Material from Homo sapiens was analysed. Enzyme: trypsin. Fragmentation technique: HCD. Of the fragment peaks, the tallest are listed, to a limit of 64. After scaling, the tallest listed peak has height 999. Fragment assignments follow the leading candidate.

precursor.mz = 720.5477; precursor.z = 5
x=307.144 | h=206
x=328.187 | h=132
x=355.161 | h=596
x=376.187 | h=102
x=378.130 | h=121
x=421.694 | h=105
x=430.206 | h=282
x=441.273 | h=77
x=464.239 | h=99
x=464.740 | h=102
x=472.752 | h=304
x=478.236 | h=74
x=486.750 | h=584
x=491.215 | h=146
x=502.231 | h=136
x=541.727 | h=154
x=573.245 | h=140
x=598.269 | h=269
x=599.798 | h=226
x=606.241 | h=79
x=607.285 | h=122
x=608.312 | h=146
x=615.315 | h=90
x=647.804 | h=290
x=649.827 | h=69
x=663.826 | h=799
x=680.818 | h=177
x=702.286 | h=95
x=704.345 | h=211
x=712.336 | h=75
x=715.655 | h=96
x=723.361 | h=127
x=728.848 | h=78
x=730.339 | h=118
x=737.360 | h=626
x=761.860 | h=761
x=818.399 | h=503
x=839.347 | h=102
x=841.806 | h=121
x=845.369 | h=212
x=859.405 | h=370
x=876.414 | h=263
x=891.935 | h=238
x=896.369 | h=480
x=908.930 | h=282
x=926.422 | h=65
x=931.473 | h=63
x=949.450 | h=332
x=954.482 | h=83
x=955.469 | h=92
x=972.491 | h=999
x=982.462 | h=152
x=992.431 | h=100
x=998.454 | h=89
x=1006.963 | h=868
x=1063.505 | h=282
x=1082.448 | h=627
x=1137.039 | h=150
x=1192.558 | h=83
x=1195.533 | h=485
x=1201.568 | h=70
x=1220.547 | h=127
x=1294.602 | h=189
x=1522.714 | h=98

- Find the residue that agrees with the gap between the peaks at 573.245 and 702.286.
  The interval measures 129.041 and matches glutamate (E), residue mass 129.043.

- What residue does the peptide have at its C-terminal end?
  K, that is, lysine.

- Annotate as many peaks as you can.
  307.144 y2 | 573.245 y4 | 702.286 y5 | 839.347 y6 | 896.369 y7 | 1082.448 y8 | 541.727 y8(2+) | 1195.533 y9 | 598.269 y9(2+) | 1294.602 y10 | 647.804 y10(2+) | 704.345 y11(2+) | 1522.714 y12 | 761.860 y12(2+) | 818.399 y13(2+) | 891.935 y14(2+) | 949.450 y15(2+) | 1006.963 y16(2+) | 1063.505 y17(2+) | 1137.039 y18(2+) | 876.414 y21(3+) | 712.336 b7 | 859.405 b8 | 430.206 b8(2+) | 972.491 b9 | 486.750 b9(2+) | 599.798 b11(2+) | 663.826 b12(2+) | 737.360 b13(2+) | 908.930 b16(2+) | 982.462 b17(2+) | 998.454 y16-17(2+) | 1192.558 y19-17(2+) | 421.694 b8-17(2+) | 954.482 b9-18 | 955.469 b9-17 | 478.236 b9-17(2+) | 728.848 b13-17(2+) | 328.187 int(DLV) | 355.161 int(PEQ) | 376.187 int(FLD) | 378.130 int(DDF) | 441.273 int(IDLV) | 491.215 int(FLDD) | 502.231 int(PEQF) | 615.315 int(PEQFL) | 730.339 int(PEQFLD)

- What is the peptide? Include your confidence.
  SKHGSTNFIPEQFLDDFIDLVIWGHEHEC[Carbamidomethyl]K - firm, 99%

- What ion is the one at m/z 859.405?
  m/z 859.405, ion b8, the first 8 residues (SKHGSTNF), charge 1+.

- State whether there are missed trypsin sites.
  Count: 1. Location: after K2.